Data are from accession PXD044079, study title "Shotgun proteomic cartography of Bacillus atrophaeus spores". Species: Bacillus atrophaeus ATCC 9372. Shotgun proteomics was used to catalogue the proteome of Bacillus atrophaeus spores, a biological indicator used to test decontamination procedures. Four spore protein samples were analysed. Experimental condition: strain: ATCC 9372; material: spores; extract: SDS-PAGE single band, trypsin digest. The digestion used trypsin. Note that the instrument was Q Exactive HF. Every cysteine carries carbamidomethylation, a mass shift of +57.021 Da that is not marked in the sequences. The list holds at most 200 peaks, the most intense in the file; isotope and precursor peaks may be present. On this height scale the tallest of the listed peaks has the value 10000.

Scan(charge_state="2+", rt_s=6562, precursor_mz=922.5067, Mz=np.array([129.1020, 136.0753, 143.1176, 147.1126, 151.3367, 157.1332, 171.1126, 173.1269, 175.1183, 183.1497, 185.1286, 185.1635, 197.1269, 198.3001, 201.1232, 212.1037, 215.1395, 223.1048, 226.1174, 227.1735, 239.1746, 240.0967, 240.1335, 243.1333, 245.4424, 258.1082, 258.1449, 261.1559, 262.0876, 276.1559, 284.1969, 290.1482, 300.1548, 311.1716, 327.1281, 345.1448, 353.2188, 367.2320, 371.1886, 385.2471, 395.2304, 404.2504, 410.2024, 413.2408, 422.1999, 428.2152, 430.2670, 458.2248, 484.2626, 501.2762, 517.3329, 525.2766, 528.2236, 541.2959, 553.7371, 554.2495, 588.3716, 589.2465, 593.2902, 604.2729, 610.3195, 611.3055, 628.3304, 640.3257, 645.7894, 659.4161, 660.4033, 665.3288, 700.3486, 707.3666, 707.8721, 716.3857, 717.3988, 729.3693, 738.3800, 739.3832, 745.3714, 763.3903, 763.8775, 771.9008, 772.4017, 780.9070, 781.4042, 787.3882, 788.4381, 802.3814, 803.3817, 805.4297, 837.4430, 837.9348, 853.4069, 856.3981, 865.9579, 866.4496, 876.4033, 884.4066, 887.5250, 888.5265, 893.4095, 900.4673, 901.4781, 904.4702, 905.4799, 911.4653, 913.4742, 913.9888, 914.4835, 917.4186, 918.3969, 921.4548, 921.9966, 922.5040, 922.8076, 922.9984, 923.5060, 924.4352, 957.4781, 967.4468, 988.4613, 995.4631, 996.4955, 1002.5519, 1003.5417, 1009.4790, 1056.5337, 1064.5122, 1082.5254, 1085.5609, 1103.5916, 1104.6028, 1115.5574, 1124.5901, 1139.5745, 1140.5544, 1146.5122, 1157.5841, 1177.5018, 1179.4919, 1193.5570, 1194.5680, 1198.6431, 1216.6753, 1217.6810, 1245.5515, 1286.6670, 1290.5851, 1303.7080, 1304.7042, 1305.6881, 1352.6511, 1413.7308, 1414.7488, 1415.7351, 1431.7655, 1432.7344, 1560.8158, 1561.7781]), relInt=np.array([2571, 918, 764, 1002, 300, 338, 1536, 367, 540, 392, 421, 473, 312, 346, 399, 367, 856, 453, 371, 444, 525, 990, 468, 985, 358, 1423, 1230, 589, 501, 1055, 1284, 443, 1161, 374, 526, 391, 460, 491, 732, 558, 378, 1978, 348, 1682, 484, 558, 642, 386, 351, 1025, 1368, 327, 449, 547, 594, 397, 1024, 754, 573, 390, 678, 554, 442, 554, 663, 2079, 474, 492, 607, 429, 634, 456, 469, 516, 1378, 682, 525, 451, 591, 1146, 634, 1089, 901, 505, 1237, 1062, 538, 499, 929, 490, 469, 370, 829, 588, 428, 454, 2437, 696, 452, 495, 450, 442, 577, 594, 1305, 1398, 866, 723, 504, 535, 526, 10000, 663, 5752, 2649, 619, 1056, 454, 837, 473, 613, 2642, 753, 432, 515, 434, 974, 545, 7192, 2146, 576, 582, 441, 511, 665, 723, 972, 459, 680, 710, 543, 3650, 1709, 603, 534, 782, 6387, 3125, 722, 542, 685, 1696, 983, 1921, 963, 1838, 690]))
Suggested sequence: IGIEQSLTDVEAALKEK (very high, 99%)
PTMs: none; Elemental formula: C80H138N20O29; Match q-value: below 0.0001; Source protein: UPF0180 protein BATR1942_04865 (BATR1942_04865, A0ABM5LVP8); Location: 5-21; Observed mass: 1842.999 Da; Stretches of unproven order: V10-E11
Fragment matches: {"922.50": "precursor^2+", "1103.59": "y10", "1303.71": "y12", "923.00": "precursor^2+ isotope", "1216.68": "y11", "1304.70": "y12 isotope", "923.51": "precursor^2+ 2nd isotope", "1002.55": "y9", "129.10": "y1-18", "887.53": "y8", "1104.60": "y10 isotope", "659.42": "y6", "404.25": "y3", "1431.77": "y13", "1560.82": "y14", "1217.68": "y11 isotope", "1414.75": "y13-17", "413.24": "b4", "171.11": "b2", "258.11": "int(EQ)", "913.99": "precursor-17^2+", "517.33": "y4", "284.20": "b3", "258.14": "y2-18", "300.15": "int(GIE)", "771.90": "y14-18^2+", "780.91": "y14^2+", "957.48": "b9", "276.16": "y2", "588.37": "y5", "147.11": "y1", "240.10": "int(EQ-18)", "243.13": "int(IE)", "837.44": "y15^2+", "781.40": "y14^2+ isotope", "914.48": "precursor-17^2+ isotope", "215.14": "int(LT)", "865.96": "y16^2+", "143.12": "a2", "888.53": "y8 isotope", "610.32": "b6-18", "707.87": "y13-17^2+", "772.40": "y14-18^2+ isotope", "385.25": "a4", "428.22": "int(GIEQ)", "611.31": "b6-17", "541.30": "b5", "1286.67": "y12-17", "716.39": "y13^2+", "628.33": "b6", "185.13": "int(AL)", "201.12": "int(SL)", "458.22": "int(IEQS)", "395.23": "b4-18", "173.13": "int(SL-28)", "157.13": "int(AL-28)", "197.13": "int(LT-18)"}